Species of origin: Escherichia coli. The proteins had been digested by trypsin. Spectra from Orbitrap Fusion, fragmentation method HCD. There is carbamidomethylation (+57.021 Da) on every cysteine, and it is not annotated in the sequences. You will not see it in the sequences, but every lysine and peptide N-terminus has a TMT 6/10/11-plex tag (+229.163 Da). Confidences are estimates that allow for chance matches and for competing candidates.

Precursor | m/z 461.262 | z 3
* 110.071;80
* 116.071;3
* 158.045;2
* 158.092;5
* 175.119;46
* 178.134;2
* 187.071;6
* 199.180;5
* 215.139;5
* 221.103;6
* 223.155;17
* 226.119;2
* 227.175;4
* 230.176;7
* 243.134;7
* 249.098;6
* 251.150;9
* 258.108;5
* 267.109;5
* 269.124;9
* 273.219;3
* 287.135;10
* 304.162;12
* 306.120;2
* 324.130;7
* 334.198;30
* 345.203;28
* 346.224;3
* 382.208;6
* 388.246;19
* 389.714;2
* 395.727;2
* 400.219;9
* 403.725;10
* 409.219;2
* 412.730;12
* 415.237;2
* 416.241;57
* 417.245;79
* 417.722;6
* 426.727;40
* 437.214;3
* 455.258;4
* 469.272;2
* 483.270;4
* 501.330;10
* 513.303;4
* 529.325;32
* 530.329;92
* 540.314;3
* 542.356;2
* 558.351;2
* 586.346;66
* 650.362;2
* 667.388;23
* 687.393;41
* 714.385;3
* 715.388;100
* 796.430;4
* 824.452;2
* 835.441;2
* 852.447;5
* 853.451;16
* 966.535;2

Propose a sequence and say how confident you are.
DALGEHILER, 99%

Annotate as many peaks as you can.
110.071: immonium H
158.092: y1-NH3
175.119: y1
187.071: internal GE
199.180: internal IL-CO
215.139: internal LE-CO
223.155: internal HI-CO
227.175: internal IL
243.134: internal LE
249.098: internal EH-H2O
251.150: internal HI
267.109: internal EH
287.135: y2-NH3
304.162: y2
306.120: internal GEH-H2O
324.130: internal GEH
334.198: y5++
389.714: y6-H2O++
400.219: y3-NH3
416.241: b2
417.245: y3
417.722: b6-H2O++
426.727: b6++
437.214: internal LGEH
455.258: precursor-H2O+++
483.270: b7++
501.330: a3
513.303: y4-NH3
529.325: b3
530.329: y4
586.346: b4
650.362: y5-NH3
667.388: y5
715.388: b5
796.430: y6
824.452: a6
835.441: y7-H2O
852.447: b6
853.451: y7
966.535: y8

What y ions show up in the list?
y1, y2, y3, y4, y5, y6, y7 and y8.